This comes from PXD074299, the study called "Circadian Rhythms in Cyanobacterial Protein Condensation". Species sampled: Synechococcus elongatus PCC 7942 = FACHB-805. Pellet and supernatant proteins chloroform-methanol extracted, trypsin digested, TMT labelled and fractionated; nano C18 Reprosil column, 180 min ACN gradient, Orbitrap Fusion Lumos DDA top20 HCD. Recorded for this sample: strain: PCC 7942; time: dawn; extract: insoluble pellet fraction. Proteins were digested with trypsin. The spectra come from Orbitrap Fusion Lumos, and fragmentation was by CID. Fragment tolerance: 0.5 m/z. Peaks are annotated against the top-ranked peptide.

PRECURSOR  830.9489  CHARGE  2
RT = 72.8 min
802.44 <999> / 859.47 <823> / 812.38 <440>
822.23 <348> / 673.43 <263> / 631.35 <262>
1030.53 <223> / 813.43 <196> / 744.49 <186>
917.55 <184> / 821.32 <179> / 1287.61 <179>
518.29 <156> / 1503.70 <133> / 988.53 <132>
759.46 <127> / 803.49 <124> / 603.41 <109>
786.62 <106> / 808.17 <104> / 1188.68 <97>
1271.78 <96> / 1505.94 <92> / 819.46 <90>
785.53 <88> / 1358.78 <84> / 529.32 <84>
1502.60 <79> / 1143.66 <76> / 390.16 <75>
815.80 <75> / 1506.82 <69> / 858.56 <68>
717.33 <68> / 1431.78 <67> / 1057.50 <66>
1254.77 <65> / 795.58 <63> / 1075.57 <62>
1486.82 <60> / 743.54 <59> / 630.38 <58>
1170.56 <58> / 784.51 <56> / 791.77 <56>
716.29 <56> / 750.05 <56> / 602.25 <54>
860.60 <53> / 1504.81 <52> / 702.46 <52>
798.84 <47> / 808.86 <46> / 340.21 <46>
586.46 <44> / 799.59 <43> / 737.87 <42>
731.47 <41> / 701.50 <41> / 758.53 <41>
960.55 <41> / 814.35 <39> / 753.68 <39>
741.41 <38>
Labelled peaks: 586.46 y5; 673.43 y6; 802.44 y7; 917.55 y8; 1030.53 y9; 1143.66 y10; 1271.78 y11; 390.16 b1; 518.29 b2; 631.35 b3; 744.49 b4; 859.47 b5; 988.53 b6; 1075.57 b7; 1188.68 b8; 1287.61 b9; 1358.78 b10; 1486.82 b11; 784.51 y7-18; 785.53 y7-17; 1254.77 y11-17; 1057.50 b7-18; 1170.56 b8-18; 603.41 a3; 960.55 a6; 822.23 p-18^2; 803.49 y7 M+1; 860.60 b5 M+1
Top hit: (+229.16)-C(+57.02)QLLDESLVAQR
Confidence in the match: 99%
Also possible: -
PTMs: a TMT 6/10/11-plex tag on the N-terminus and carbamidomethylation on C1; Chemical formula: C67[13C]4H122N19[15N]O23S; Mass error: +0.9 ppm; Matched intensity: 63%; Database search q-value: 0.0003; Protein: Uncharacterized protein (Synpcc7942_1139, Q31P50); Residues: 384-395; Protein's organism: Synechococcus elongatus; Order taken from the database: none